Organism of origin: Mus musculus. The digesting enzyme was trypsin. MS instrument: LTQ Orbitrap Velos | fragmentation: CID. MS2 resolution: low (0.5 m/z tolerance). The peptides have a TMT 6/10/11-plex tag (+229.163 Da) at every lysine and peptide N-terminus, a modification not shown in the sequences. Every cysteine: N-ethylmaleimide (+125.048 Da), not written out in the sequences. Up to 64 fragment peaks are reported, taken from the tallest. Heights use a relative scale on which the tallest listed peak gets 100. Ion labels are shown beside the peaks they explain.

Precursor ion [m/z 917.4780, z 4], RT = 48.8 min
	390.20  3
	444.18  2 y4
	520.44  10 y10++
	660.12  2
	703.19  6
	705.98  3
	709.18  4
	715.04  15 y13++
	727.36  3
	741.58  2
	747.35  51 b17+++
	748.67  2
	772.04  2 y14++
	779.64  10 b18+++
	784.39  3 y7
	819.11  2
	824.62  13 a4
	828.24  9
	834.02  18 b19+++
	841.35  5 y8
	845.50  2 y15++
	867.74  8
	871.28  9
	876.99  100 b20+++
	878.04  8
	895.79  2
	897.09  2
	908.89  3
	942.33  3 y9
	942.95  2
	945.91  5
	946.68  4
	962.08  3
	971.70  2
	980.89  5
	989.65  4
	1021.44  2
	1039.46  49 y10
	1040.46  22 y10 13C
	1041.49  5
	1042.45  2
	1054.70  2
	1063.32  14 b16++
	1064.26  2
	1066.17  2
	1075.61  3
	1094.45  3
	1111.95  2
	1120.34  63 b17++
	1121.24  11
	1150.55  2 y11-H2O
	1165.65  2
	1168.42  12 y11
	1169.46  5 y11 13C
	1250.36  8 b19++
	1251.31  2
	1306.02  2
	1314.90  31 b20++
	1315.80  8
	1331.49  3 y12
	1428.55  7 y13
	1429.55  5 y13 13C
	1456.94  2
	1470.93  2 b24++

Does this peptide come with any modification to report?
No, none to report.

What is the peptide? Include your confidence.
KPAPPQGSRPESTVSFNPYEPTGGPWGPDR, probability 0.99